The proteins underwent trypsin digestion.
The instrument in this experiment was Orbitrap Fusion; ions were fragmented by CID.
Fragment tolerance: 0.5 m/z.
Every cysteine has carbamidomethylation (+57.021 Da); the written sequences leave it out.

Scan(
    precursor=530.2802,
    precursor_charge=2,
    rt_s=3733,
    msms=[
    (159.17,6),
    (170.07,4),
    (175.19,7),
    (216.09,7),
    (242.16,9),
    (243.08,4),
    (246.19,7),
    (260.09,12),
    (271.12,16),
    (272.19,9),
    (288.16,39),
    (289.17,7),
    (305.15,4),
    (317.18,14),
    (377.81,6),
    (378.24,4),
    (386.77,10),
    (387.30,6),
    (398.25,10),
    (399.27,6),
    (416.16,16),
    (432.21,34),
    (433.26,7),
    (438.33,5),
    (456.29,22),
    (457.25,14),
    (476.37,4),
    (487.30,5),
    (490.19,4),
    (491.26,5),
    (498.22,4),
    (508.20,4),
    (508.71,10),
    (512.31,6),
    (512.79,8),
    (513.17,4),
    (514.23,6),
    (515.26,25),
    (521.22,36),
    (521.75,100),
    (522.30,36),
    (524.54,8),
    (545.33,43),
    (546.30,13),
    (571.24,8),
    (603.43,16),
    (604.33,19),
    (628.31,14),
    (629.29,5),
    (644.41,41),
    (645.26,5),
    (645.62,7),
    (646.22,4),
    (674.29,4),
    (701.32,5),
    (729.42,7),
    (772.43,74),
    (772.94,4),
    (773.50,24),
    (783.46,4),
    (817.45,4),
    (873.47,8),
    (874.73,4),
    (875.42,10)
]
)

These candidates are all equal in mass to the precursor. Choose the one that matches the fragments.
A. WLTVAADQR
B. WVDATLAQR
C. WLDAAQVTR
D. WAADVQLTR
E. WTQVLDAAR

(E)

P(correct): 0.99
Explained peaks:
175.19 y1+
246.19 y2+
317.18 y3+
432.21 y4+
545.33 y5+
644.41 y6+
772.43 y7+
386.77 y7++
873.47 y8+
288.16 b2+
416.16 b3+
515.26 b4+
628.31 b5+
271.12 b2-NH3+
398.25 b3-H2O+
498.22 b4-NH3+
260.09 a2+
487.30 a4+
521.75 prec-H2O++
433.26 y4+ isotope
546.30 y5+ isotope
629.29 b5+ isotope
645.26 y6+ isotope